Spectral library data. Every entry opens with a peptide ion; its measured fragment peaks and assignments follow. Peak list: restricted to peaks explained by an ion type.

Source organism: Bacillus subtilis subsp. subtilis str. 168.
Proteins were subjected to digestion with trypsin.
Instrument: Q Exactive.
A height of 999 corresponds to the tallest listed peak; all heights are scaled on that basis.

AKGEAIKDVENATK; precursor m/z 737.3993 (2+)
129.102	999 <y1-H2O>
147.113	312 <y1>
200.140	166 <b2>
248.161	234 <y2>
258.109	103 <internal GEA>
386.206	70 <b4>
433.242	112 <y4>
570.328	112 <b6>
637.838	134 <y12^2>
776.385	65 <y7>
904.469	205 <y8>
1017.565	129 <y9>
1088.593	64 <y10>
1274.672	164 <y12>
Estimated probability: 0.99

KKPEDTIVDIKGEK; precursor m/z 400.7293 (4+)
129.102	999 <b2^2>
130.086	321 <y1-NH3>
147.113	405 <y1>
187.145	115 <internal TI-CO>
189.088	19 <internal DT-CO>
199.108	20 <internal PE-CO>
215.102	73 <internal VD>
215.140	46 <internal TI>
217.082	15 <internal DT>
222.628	22 <y4-NH3^2>
227.102	26 <internal PE>
240.170	42 <b2-NH3>
242.185	29 <internal IK>
257.197	18 <b2>
258.146	27 <y2-H2O>
276.159	25 <y2>
315.165	37 <y3-H2O>
333.177	394 <y3>
342.129	58 <internal PED>
345.194	29 <y6^2>
350.188	14 <b6^2>
394.729	35 <y7^2>
443.180	26 <internal PEDT>
443.261	45 <y4-H2O>
444.246	20 <y4-NH3>
456.283	24 <internal VDIK>
461.272	281 <y4>
574.355	347 <y5>
682.346	29 <b6-NH3>
689.384	126 <y6>
699.364	38 <b6>
788.448	94 <y7>
812.444	19 <b7>
Estimated probability: 0.99

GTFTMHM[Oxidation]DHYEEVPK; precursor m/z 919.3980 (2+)
101.108	30 <imm K>
110.072	32 <imm H>
120.081	98 <imm F>
129.102	252 <y1-H2O>
130.086	116 <y1-NH3>
136.077	31 <imm Y>
147.113	329 <y1>
226.155	189 <y2-H2O>
244.166	999 <y2>
249.124	25 <internal TF>
288.137	45 <b3-H2O>
343.235	74 <y3>
389.184	50 <b4-H2O>
407.191	32 <b4>
647.296	40 <a6>
675.291	31 <b6>
683.767	78 <b11^2>
739.285	33 <b12-H2O^2>
1074.421	45 <b9>
1236.572	28 <y10-CH4SO>
1300.564	23 <y10>
1302.527	60 <b11-CH4SO>
1366.531	29 <b11>
1431.567	268 <b12-CH4SO>
1495.559	379 <b12>
1594.634	56 <b13>
Estimated probability: 0.99